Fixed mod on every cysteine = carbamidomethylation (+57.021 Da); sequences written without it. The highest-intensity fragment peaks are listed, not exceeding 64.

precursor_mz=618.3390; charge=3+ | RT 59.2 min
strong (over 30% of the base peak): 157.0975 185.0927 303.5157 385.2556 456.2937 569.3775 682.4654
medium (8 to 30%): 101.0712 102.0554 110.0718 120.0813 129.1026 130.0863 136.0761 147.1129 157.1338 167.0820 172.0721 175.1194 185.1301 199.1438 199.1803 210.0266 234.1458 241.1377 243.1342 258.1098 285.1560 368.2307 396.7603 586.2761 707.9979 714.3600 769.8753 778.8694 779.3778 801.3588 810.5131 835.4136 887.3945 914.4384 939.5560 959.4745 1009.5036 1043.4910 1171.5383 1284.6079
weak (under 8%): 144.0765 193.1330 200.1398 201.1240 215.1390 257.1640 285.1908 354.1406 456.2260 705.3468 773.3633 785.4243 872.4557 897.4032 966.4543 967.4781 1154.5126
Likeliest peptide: NGLSEHYLEQLIAPLR (secure, 99%)
PTMs: none | Formula: C83H133N23O25 | Intensity explained: 62% | Bond coverage: 10 of 15 | Precursor neutral mass: 1851.995 Da | Order not fixed by the main ion series: N1-G2, S4-Y7, P14-L15
Interpreted peaks:
101.0712 → imm. Q
102.0554 → imm. E
110.0718 → imm. H
136.0761 → imm. Y
144.0765 → a2
157.1338 → internal IA-28
172.0721 → b2
175.1194 → y1
185.1301 → internal IA
193.1330 → y3^2
201.1240 → internal LS
215.1390 → internal LE-28
243.1342 → internal LE
257.1640 → a3
258.1098 → internal EQ
285.1560 → b3
285.1908 → y5^2
354.1406 → internal SEH
368.2307 → y3-17
385.2556 → y3
456.2937 → y4
569.3775 → y5
586.2761 → b10^2
682.4654 → y6
773.3633 → a7
801.3588 → b7
810.5131 → y7
897.4032 → b8-17
914.4384 → b8
939.5560 → y8
1043.4910 → b9
1154.5126 → b10-17
1171.5383 → b10
1284.6079 → b11

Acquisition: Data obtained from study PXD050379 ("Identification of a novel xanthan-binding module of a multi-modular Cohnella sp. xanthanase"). The biological material was derived from Cohnella sp. Sample details: strain: 56 VKM B-36720; genome: JAZDQE000000000; material: culture supernatant (secretome); extract: in-gel tryptic digest. Peptides were generated by digestion with trypsin. The measurements used Q Exactive HF as the mass spectrometer and HCD for fragmentation.